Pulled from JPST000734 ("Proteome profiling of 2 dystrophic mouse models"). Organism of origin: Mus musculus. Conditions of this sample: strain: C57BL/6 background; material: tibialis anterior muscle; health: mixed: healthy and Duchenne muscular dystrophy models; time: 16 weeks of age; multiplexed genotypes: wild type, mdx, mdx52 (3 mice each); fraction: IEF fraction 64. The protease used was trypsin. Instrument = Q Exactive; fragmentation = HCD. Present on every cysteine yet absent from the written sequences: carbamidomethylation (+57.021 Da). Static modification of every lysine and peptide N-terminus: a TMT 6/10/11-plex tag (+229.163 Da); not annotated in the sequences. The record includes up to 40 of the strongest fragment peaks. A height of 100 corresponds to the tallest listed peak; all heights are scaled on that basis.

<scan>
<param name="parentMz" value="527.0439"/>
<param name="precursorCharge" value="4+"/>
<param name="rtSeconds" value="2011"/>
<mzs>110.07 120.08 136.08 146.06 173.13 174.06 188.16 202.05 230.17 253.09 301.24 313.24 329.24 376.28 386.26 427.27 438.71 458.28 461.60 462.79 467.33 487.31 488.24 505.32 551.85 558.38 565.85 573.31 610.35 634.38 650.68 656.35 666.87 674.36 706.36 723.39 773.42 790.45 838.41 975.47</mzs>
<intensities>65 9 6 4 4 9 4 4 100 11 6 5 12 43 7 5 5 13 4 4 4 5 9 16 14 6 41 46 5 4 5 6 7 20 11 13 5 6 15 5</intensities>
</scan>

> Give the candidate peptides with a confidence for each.
VEDTVKHDW[Dioxidation]EK
Certainty: 0.90

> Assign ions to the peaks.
{"Imm-H": 110.07, "tag ion": 230.17, "int HD": 253.09, "a1": 301.24, "b1": 329.24, "y1": 376.28, "b2": 458.28, "b8+++": 461.60, "y2-H2O": 487.31, "y5++": 488.24, "y2": 505.32, "int TVK": 558.38, "b6++": 565.85, "b3": 573.31, "int KHD": 610.35, "b7++": 634.38, "b4-H2O": 656.35, "y6++": 666.87, "b4": 674.36, "y3-NH3": 706.36, "y3": 723.39, "b5": 773.42, "y4": 838.41, "y5": 975.47}